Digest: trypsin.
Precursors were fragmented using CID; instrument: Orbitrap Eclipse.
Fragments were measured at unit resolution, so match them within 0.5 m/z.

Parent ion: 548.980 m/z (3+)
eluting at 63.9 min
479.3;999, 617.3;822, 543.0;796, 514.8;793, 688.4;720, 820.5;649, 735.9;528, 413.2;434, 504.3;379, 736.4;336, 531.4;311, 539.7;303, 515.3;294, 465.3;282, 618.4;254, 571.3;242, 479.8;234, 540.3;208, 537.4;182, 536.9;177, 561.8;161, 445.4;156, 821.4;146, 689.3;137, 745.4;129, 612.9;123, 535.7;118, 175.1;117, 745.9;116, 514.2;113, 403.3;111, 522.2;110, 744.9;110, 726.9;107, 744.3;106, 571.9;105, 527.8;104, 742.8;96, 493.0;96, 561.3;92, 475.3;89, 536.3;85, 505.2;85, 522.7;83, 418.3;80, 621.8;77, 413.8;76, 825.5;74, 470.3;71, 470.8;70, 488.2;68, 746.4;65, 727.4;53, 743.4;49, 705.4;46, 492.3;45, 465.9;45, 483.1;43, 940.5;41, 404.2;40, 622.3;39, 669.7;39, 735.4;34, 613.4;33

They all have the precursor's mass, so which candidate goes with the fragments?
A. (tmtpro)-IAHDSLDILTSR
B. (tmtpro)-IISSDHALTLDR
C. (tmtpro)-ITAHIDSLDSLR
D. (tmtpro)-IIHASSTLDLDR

B, (tmtpro)-IISSDHALTLDR.

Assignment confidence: confident
Peaks accounted for: y1 at 175.1, y3 at 403.3, y7^2 at 413.2, b1 at 418.3, b6-H2O^2 at 470.3, b6^2 at 479.3, y4 at 504.3, y4 13C at 505.2, y9^2 at 514.2, b2 at 531.4, prec-H2O^3 at 543.0, b8^2 at 571.3, b9-H2O^2 at 612.9, y5 at 617.3, b9^2 at 621.8, y6 at 688.4, y6 13C at 689.3, b4 at 705.4, b11-H2O^2 at 726.9, b11^2 at 735.9, b5 at 820.5, b5 13C at 821.4, y7 at 825.5, y8 at 940.5